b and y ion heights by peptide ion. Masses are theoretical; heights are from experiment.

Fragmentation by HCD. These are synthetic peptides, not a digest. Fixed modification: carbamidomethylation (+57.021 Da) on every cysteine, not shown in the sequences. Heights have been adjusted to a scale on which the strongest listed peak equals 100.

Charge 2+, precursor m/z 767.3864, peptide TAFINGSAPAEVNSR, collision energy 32
```
[173.092:26] <b2>
[175.119:6] <y1>
[262.151:1] <y2>
[320.160:61] <b3>
[376.194:8] <y3>
[386.701:5] <y7++>
[433.245:5] <b4>
[475.262:12] <y4>
[604.309:6] <b6>
[675.342:5] <y6>
[772.395:100] <y7>
[843.432:28] <y8>
[930.468:24] <b10>
[987.485:58] <y10>
[1101.528:94] <y11>
[1214.612:21] <y12>
[1361.681:4] <y13>
```

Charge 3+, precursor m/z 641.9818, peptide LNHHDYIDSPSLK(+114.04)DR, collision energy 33
```
[175.119:27] <y1>
[290.146:12] <y2>
[309.143:12] <b5++>
[365.193:13] <b3>
[390.675:21] <b6++>
[415.230:74] <y6++>
[447.217:7] <b7++>
[458.746:11] <y7++>
[504.730:21] <b8++>
[532.284:38] <y3>
[548.246:8] <b9++>
[617.279:36] <b5>
[645.368:32] <y4>
[732.400:71] <y5>
[780.342:50] <b6>
[829.453:100] <y6>
[893.426:19] <b7>
[916.485:40] <y7>
[1008.453:21] <b8>
[1031.512:41] <y8>
[1095.485:14] <b9>
```

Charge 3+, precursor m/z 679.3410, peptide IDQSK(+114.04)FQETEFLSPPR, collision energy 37
```
[175.119:35] <y1>
[229.118:25] <b2>
[272.172:15] <y2>
[357.177:12] <b3>
[369.224:68] <y3>
[444.209:5] <b4>
[456.257:100] <y4>
[569.341:57] <y5>
[686.347:3] <b5>
[716.409:59] <y6>
[833.415:4] <b6>
[845.452:29] <y7>
[946.499:28] <y8>
[1075.542:16] <y9>
[1203.600:8] <y10>
[1350.669:10] <y11>
```

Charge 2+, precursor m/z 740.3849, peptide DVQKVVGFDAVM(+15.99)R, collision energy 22
```
[570.325:100] <b5>
[669.393:50] <b6>
[811.377:100] <y7>
[910.445:100] <y8>
[1009.514:50] <y9>
```

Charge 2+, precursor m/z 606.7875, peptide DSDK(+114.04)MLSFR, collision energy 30
```
[175.119:17] <y1>
[203.066:7] <b2>
[318.093:3] <b3>
[322.187:21] <y2>
[409.219:83] <y3>
[448.245:24] <y6++>
[505.758:21] <y7++>
[522.303:74] <y4>
[549.274:13] <y8++>
[560.231:10] <b4>
[653.344:100] <y5>
[691.272:10] <b5>
[804.356:8] <b6>
[895.482:20] <y6>
[1010.509:15] <y7>
```

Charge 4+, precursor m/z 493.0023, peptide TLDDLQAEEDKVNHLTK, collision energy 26
```
[147.113:2] <y1>
[215.139:21] <b2>
[248.160:5] <y2>
[330.166:4] <b3>
[361.245:2] <y3>
[404.879:1] <y10+++>
[420.259:2] <y7++>
[428.558:5] <y11+++>
[445.193:13] <b4>
[471.244:3] <y12+++>
[477.772:5] <y8++>
[498.303:2] <y4>
[508.939:9] <y13+++>
[542.293:12] <y9++>
[547.281:3] <y14+++>
[558.277:9] <b5>
[574.616:2] <b15+++>
[585.623:25] <y15+++>
[606.815:27] <y10++>
[612.346:3] <y5>
[623.318:6] <y16+++>
[642.333:100] <y11++>
[686.336:3] <b6>
[706.362:38] <y12++>
[711.415:3] <y6>
[757.373:1] <b7>
[762.904:23] <y13++>
[820.418:6] <y14++>
[839.510:2] <y7>
[877.931:4] <y15++>
[954.537:1] <y8>
[1083.579:1] <y9>
```

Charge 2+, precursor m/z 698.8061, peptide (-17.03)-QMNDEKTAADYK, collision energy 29
```
[147.113:24] <y1>
[243.080:3] <b2>
[310.176:100] <y2>
[357.123:10] <b3>
[398.714:1] <y7++>
[425.203:10] <y3>
[463.235:9] <y8++>
[472.150:21] <b4>
[496.240:9] <y4>
[520.748:4] <y9++>
[567.277:12] <y5>
[577.770:7] <y10++>
[601.192:8] <b5>
[668.325:28] <y6>
[729.287:2] <b6>
[796.420:13] <y7>
[830.335:7] <b7>
[901.372:5] <b8>
[925.463:8] <y8>
[972.409:3] <b9>
[1040.490:3] <y9>
[1087.436:41] <b10>
[1154.532:1] <y10>
[1250.499:2] <b11>
```

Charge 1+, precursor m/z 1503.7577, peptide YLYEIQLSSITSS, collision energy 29
```
[277.155:25] <b2>
[440.218:16] <b3>
[569.261:58] <b4>
[682.345:56] <b5>
[810.403:81] <b6>
[822.420:19] <y8>
[923.487:100] <b7>
[1010.519:24] <b8>
[1097.551:14] <b9>
[1311.683:11] <b11>
```